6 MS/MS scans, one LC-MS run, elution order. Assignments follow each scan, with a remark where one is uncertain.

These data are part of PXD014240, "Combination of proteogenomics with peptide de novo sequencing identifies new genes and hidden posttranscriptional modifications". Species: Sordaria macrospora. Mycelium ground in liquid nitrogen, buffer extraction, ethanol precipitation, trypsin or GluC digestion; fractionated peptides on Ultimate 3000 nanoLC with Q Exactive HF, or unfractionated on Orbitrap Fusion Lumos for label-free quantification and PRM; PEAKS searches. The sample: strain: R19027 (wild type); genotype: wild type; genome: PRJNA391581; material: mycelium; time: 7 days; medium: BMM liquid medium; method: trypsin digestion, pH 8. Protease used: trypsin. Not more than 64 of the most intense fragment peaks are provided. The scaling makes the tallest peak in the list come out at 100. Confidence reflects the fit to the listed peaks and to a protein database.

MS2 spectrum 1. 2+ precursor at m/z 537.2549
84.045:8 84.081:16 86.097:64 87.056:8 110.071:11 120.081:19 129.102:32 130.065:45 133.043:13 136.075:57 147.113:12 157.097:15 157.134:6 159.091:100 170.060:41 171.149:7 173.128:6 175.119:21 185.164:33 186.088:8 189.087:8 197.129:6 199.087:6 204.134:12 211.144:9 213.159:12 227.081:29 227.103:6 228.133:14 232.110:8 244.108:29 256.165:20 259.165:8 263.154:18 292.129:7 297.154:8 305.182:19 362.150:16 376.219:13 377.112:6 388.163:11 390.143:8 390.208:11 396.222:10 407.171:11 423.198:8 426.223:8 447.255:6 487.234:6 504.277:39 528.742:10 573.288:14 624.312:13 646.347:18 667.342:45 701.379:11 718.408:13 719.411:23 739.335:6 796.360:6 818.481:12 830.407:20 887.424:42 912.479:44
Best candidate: WGYYGAATGK [near certain, 99%]
Peak annotations: 84.081 (Imm-K-NH3), 129.102 (y1-H2O), 136.075 (Imm-Y), 147.113 (y1), 159.091 (Imm-W), 204.134 (y2), 244.108 (b2), 292.129 (int(YGA)), 305.182 (y3), 376.219 (y4), 407.171 (b3), 447.255 (y5), 504.277 (y6), 528.742 (prec-NH3++), 667.342 (y7), 830.407 (y8), 887.424 (y9)

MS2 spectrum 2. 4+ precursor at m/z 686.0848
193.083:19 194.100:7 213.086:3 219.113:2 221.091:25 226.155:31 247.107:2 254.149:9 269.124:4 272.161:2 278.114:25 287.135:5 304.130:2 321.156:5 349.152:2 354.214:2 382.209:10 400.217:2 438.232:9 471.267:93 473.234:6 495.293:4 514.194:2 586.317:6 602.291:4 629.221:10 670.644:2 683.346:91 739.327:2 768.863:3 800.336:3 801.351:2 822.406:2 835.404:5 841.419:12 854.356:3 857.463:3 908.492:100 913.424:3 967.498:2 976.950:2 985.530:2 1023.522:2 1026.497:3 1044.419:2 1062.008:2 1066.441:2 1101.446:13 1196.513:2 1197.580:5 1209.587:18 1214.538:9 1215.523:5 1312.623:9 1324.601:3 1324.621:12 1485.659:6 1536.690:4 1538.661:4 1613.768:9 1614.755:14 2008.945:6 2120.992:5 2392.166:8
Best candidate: GYGAGTIIGGTKEPDN[+0.9840]WDPKPDPQAR [very likely, 90%]
Peak annotations: 213.086 (int(PD)), 221.091 (b2), 226.155 (int(PK)), 254.149 (int(GTI-H2O)), 272.161 (int(GTI)), 278.114 (b3), 287.135 (int(GAGT)), 321.156 (a4), 349.152 (b4), 438.232 (int(DPKP)), 471.267 (y4), 514.194 (int(PDN[+0.9840]W)), 602.291 (b7-H2O), 629.221 (int(PDN[+0.9840]WD)), 683.346 (y6), 768.863 (y13++), 908.492 (y8), 1023.522 (y9), 1209.587 (y10), 1324.621 (y11), 1536.690 (y13), 2008.945 (y18)

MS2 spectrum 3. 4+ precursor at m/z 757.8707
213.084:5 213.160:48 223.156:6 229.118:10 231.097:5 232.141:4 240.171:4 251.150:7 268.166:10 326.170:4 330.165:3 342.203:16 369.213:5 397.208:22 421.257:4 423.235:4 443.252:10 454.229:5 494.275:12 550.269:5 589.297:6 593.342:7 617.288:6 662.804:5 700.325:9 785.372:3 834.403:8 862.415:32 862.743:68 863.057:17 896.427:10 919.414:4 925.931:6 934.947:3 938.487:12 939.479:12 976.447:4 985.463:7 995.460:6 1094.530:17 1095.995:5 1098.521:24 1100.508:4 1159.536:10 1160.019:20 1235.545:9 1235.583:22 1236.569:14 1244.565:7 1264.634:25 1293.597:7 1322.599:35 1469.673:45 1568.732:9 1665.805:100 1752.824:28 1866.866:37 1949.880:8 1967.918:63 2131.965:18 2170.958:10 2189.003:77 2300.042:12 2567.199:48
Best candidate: IVETPGLEGYTNSPVFSHC[+57.0215]GC[+57.0215]KVAFTR selected as M+2 [very likely, 95%]
Peak annotations: 213.160 (b2), 229.118 (int(VE)), 231.097 (int(ET)), 268.166 (int(PGL)), 330.165 (int(VET)), 342.203 (b3), 369.213 (int(TPGL)), 397.208 (int(PGLE)), 423.235 (y3), 443.252 (b4), 454.229 (int(PGLEG)), 494.275 (y4), 593.342 (y5), 938.487 (y8), 1098.521 (y9), 1235.583 (y10), 1293.597 (b24-H2O++), 1322.599 (y11), 1469.673 (y12), 1568.732 (y13), 1665.805 (y14), 1752.824 (y15), 1866.866 (y16), 1949.880 (y17-H2O), 1967.918 (y17), 2170.958 (y19-NH3), 2300.042 (y20-NH3), 2567.199 (y23-NH3)

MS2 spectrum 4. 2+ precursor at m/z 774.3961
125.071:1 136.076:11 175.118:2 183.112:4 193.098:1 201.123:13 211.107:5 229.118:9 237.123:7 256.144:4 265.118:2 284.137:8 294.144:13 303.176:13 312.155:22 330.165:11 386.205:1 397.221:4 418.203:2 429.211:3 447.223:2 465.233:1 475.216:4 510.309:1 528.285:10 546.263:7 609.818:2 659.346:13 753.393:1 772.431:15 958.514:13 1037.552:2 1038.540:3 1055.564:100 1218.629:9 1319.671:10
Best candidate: EVTYPWLLQDGAR [near certain, 99%]
Peak annotations: 136.076 (Imm-Y), 175.118 (y1), 201.123 (a2), 211.107 (b2-H2O), 229.118 (b2), 237.123 (int(TY-CO)), 256.144 (int(PW-CO)), 265.118 (int(TY)), 284.137 (int(PW)), 303.176 (y3), 312.155 (b3-H2O), 330.165 (b3), 397.221 (int(PWL)), 418.203 (y4), 475.216 (b4-H2O), 510.309 (int(PWLL)), 528.285 (y9++), 546.263 (y5), 609.818 (y10++), 659.346 (y6), 753.393 (int(PWLLQD)), 772.431 (y7), 958.514 (y8), 1037.552 (y9-H2O), 1038.540 (y9-NH3), 1055.564 (y9), 1218.629 (y10), 1319.671 (y11)

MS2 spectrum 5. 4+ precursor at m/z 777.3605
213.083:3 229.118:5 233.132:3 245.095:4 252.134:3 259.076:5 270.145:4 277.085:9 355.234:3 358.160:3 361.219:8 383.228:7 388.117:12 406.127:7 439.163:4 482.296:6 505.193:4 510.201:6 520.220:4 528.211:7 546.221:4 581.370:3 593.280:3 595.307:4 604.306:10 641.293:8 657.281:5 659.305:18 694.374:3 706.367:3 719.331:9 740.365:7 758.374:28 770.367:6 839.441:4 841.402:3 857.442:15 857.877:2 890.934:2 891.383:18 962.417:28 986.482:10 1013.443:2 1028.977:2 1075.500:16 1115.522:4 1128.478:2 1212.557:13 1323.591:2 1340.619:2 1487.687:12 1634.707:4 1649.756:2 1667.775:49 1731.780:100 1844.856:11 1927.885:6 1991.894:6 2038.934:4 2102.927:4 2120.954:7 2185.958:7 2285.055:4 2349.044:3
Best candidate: EM[+15.9949]PTAIVVEEM[+31.9898]IPMFQHLAGDDQDSVR [toss-up, 45%]; alternatively EM[+15.9949]PTAIVVEEMIPM[+31.9898]FQHLAGDDQDSVR [toss-up, 40%]
Peak annotations (best match): 229.118 (int(VE)), 245.095 (int(M[+15.9949]P)), 252.134 (int(PTA-H2O)), 259.076 (b2-H2O), 270.145 (int(PTA)), 277.085 (b2), 358.160 (int(VEE)), 361.219 (y3), 383.228 (int(PTAI)), 482.296 (int(PTAIV)), 528.211 (b5-H2O), 546.221 (b5), 595.307 (b6-CH4SO), 604.306 (y5), 641.293 (b6-H2O), 659.305 (b6), 694.374 (b7-CH4SO), 719.331 (y6), 740.365 (b7-H2O), 758.374 (b7), 857.442 (b8), 891.383 (y8), 962.417 (y9), 986.482 (b9), 1075.500 (y10), 1115.522 (b10), 1212.557 (y11), 1323.591 (y12-NH3), 1340.619 (y12), 1487.687 (y13), 1991.894 (y17), 2102.927 (y18-H2O), 2349.044 (y20)

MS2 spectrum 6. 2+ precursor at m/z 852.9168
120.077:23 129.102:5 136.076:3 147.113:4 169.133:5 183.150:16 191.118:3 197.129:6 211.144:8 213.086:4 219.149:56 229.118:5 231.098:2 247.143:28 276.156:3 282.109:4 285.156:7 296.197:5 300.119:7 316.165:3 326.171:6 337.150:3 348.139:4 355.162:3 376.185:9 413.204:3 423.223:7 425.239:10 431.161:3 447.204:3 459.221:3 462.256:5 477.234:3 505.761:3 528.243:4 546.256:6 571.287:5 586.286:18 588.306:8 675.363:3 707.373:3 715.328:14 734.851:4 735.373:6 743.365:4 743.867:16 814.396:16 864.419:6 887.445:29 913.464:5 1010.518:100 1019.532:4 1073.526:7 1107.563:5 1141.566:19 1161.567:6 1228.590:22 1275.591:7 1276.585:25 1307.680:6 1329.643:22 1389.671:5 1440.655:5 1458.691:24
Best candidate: FVETSMPVVEYFEK [near certain, 99%]
Peak annotations: 129.102 (y1-H2O), 136.076 (Imm-Y), 147.113 (y1), 169.133 (int(PV-CO)), 197.129 (int(PV)), 213.086 (int(ET-H2O)), 219.149 (a2), 229.118 (int(VE)), 231.098 (int(ET)), 247.143 (b2), 276.156 (y2), 296.197 (int(PVV)), 376.185 (b3), 423.223 (y3), 425.239 (int(PVVE)), 459.221 (b4-H2O), 477.234 (b4), 505.761 (y8++), 546.256 (b5-H2O), 571.287 (y9++), 586.286 (y4), 588.306 (int(PVVEY)), 715.328 (y5), 735.373 (int(PVVEYF)), 814.396 (y6), 913.464 (y7), 1010.518 (y8), 1141.566 (y9), 1228.590 (y10), 1329.643 (y11), 1458.691 (y12)